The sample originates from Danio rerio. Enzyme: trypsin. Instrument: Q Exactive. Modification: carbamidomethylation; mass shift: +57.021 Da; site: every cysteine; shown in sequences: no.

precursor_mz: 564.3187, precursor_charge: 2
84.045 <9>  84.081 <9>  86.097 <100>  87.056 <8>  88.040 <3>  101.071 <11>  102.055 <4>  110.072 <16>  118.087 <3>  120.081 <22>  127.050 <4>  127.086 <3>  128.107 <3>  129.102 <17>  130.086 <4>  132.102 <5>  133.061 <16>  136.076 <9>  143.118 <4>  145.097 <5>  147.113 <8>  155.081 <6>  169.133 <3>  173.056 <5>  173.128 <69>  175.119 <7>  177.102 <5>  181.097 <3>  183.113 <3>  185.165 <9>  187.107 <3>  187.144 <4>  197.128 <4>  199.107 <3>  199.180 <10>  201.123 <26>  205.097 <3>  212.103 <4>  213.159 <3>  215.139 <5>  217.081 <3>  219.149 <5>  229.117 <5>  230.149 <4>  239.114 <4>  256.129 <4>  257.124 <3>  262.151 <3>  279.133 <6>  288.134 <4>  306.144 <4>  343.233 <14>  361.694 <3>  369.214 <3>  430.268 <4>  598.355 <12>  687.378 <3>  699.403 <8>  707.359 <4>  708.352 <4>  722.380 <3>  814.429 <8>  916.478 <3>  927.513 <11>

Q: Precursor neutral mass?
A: With 1.00728 as the proton mass, (m/z − 1.00728) × 2 = 1126.623 Da.

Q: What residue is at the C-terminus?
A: K = lysine.

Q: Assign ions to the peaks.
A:
147.11	y(1) +K
343.23	y(3) +PV
430.27	y(4) +S
598.36	y(6) +PA
699.40	y(7) +T
814.43	y(8) +D
927.51	y(9) +I
201.12	b(2) +TV
129.10	y(1)-H2O
130.09	y(1)-NH3
183.11	b(2)-H2O
173.13	a(2)
169.13	internal PV-CO
181.10	internal TP-H2O
185.17	internal VI-CO
197.13	internal PV
199.11	internal TP
213.16	internal VI
217.08	internal DT
229.12	internal ID
256.13	internal PAS
84.08	K-NH3 immonium
86.10	L/I immonium
88.04	D immonium

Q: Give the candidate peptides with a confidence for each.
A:
  TVIDTPASPVK: very high

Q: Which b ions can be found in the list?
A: b2.

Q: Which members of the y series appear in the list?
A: y1, y3, y4, y6, y7, y8 and y9.

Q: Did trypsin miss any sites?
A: Zero.